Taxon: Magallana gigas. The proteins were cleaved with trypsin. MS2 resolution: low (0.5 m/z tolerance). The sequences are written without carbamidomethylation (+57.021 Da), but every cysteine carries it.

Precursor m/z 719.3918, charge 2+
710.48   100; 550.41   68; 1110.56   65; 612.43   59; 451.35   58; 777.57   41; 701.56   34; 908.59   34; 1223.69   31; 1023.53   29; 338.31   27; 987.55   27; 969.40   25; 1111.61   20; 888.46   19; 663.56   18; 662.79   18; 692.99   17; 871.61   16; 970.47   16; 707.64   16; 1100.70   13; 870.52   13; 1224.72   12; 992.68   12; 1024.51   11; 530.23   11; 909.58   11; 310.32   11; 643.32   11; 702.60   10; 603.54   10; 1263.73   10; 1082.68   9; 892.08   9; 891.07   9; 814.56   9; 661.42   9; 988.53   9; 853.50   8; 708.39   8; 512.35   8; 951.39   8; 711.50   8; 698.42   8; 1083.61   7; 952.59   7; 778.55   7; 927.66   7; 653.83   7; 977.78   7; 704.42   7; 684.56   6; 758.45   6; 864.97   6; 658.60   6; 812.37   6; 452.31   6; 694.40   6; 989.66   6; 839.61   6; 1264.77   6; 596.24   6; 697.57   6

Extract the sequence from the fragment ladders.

Charge 2+ and m/z 719.3918 put the neutral mass of the precursor at 1436.769 Da.

The y series is read from the C-terminus and starts from water plus a proton (19.018):
y2 338.31: +319.29 = a gap that fits R + Y (order open)
y3 451.35: +113.04 = L/I
y4 550.41: +99.06 = V
y5 663.56: +113.15 = L/I
y6 777.57: +114.01 = N
y7 908.59: +131.02 = M
y8 1023.53: +114.94 = D
y9 1110.56: +87.03 = S
y10 1223.69: +113.13 = L/I
The gap from the last y ion to the whole peptide (MH+) is 214.09, which corresponds to a gap that fits D + V, or L/I + T (order open)

b ladder from the N-terminus, baseline proton = 1.007:
b ion 530.23: +529.22 = a stretch that the mass alone does not identify
b ion 661.42: +131.19 = M
b ion 888.46: +227.04 = a gap that fits A + R, or K/Q + V, or L/I + N (order open)
b ion 987.55: +99.09 = V
b ion 1100.70: +113.15 = L/I
b ion 1263.73: +163.03 = Y
Step from the last b ion to MH+ less water: 156.04 = R

Reading, N- to C-terminus: [gap 214.09]LSDMNLVLYR (unresolved stretches are given as masses). Read L as L or I.

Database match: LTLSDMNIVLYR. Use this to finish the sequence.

LT weighs 214.132, for the gap of 214.09.
The peptide's calculated mass is 1436.770 Da.

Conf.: 0.99
Fragment matches:
mz,ion
310.32,b3-H2O
338.31,y2
451.35,y3
452.31,y3 isotope
512.35,b5-H2O
530.23,b5
550.41,y4
603.54,y10-H2O²⁺
612.43,y10²⁺
643.32,b6-H2O
661.42,b6
663.56,y5
710.48,prec-H2O²⁺
758.45,b7-NH3
777.57,y6
778.55,y6 isotope
870.52,b8-H2O
888.46,b8
908.59,y7
909.58,y7 isotope
987.55,b9
988.53,b9 isotope
1023.53,y8
1024.51,y8 isotope
1082.68,b10-H2O
1100.70,b10
1110.56,y9
1111.61,y9 isotope
1223.69,y10
1224.72,y10 isotope
1263.73,b11
1264.77,b11 isotope